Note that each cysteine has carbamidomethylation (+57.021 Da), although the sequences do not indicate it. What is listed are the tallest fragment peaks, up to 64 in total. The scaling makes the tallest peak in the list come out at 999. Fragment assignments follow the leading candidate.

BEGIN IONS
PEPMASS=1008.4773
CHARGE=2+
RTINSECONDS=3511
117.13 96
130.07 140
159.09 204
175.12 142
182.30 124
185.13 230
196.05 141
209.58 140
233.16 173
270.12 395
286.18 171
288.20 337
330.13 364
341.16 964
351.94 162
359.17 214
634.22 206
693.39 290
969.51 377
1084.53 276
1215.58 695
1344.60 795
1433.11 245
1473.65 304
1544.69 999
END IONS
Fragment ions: y1 175.12; y2 288.20; y5 693.39; y7 969.51; y8 1084.53; y9 1215.58; y10 1344.60; y11 1473.65; y12 1544.69; b3 359.17; b2-H2O 270.12; b3-H2O 341.16; int. AL 185.13; int. TAL 286.18; int. AEE 330.13; Imm-W 159.09
Top candidate: WTALAEEMDFEYLEIR
How sure: confident, 99%
Other contenders: none found
Mods: none
Calculated monoisotopic mass: 2014.9346 Da
Backbone bonds with an ion: 10 of 15
Neutral mass: 2014.940 Da
Residues the ladder does not order: W1-A3, F10-E11, Y12-E14

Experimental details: Derived from Homo sapiens. Fragment ions were generated by HCD.